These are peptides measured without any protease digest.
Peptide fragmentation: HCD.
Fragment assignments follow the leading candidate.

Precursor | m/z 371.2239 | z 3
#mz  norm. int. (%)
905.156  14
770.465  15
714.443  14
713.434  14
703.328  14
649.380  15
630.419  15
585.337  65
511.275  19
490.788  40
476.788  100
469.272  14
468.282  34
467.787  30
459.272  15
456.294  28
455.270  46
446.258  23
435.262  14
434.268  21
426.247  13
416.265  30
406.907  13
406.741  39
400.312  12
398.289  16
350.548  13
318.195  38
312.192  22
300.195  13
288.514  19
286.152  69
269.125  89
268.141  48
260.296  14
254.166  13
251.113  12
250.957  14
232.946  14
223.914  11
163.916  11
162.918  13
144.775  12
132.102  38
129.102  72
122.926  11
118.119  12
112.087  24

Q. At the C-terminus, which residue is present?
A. Leucine or isoleucine (L/I).

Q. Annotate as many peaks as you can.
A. 132.102 is y1 +L | 300.195 is y3 +PA | 456.294 is y4 +R | 585.337 is y5 +E | 713.434 is y6 +K | 286.152 is b2 +ER | 406.741 is b6 2+ | 455.270 is b7 2+ +P | 490.788 is b8 2+ +A | 268.141 is b2-H2O | 269.125 is b2-NH3 | 446.258 is b7-H2O 2+ | 398.289 is int(RIK) | 112.087 is Imm-R-NH3

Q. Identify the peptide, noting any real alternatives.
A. ERIKERPAL (confident)